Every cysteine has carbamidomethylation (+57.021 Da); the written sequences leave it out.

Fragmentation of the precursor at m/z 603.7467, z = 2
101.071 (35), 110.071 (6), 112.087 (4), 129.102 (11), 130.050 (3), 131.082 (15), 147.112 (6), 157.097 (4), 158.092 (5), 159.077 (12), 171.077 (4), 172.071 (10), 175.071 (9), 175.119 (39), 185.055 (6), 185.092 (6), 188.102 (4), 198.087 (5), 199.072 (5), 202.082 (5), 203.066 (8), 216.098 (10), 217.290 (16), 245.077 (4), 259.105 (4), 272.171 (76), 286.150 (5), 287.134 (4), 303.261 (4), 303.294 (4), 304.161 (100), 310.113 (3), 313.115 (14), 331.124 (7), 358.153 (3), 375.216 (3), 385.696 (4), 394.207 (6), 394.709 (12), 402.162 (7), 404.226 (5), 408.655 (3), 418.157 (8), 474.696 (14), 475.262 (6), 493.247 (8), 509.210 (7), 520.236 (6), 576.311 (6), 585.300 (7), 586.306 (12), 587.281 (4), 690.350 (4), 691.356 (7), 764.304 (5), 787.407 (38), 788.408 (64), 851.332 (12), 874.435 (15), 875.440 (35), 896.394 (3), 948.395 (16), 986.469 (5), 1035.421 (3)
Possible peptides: {"GNSPSDESEER": "high, 99%"}
Modified residues: none
Formula: C45H71N15O24
Calculated monoisotopic mass: 1205.4796 Da
Mass error: -0.7 ppm
Protein: Astrotactin-1 (ASTN1, O14525)
Residues: 899-909
Protein's organism: Homo sapiens
Neutral mass: 1205.479 Da
Stretches of unproven order: G1-N2, D6-E7, S8-E9
Ions assigned:
112.087  immonium R-NH3
158.092  y1-NH3
172.071  b2
175.119  y1
259.105  b3
286.150  y2-H2O
287.134  y2-NH3
304.161  y2
474.696  y8²⁺
509.210  y9-H2O²⁺
520.236  y4
764.304  y6
851.332  y7
948.395  y8
1035.421  y9

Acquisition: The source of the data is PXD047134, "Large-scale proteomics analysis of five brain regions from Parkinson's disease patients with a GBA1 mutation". Biological source: Homo sapiens. Sample conditions: material: brain tissue; clinical group: idiopathic Parkinson's disease. Peptides were generated by digestion with trypsin. Instrument: Q Exactive HF, HCD.